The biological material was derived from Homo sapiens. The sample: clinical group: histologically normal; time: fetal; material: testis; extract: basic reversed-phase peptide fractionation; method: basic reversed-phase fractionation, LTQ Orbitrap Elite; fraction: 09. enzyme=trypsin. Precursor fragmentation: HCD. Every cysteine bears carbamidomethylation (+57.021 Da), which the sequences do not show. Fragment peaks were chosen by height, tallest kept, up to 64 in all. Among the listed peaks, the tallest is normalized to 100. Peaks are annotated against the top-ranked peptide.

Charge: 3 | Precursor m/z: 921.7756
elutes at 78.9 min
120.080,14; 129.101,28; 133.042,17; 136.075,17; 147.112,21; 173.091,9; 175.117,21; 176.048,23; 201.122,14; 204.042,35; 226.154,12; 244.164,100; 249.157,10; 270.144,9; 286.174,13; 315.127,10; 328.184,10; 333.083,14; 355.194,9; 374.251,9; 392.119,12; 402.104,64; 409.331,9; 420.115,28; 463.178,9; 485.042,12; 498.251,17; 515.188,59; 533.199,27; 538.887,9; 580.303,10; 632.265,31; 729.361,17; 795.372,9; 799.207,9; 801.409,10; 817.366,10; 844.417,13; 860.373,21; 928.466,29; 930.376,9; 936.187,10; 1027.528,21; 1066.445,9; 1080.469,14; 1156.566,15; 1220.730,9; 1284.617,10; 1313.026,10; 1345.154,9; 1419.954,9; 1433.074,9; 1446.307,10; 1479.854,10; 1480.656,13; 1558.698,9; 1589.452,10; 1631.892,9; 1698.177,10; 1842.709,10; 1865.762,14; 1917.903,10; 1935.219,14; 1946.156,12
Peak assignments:
- 147.112: y1
- 244.164: y2
- 928.466: y10
- 1027.528: y11
- 1156.566: y12
- 204.042: b1
- 333.083: b2
- 420.115: b3
- 533.199: b4
- 632.265: b5
- 860.373: b7
- 129.101: y1-H2O
- 226.154: y2-H2O
- 355.194: y3-H2O
- 402.104: b3-H2O
- 515.188: b4-H2O
- 176.048: a1
- 392.119: a3
- 201.122: int(SL)
- 315.127: int(AGGE)
- 328.184: int(LVD)
- 133.042: C(cam) immonium
- 136.075: Y immonium
Candidate peptides:
- [Carbamyl]-CESLVDIYSQLQQEVGAAGGELEPK: 0.90
Mods: carbamylation on the N-terminus
Monoisotopic mass: 2762.3069 Da
Error: -0.7 ppm
Intensity explained: 58%
Cleavages seen: 11 of 24
Protein: Signal transducer and activator of transcription 6 (STAT6, P42226)
Residues: 228-252
Taxon: Homo sapiens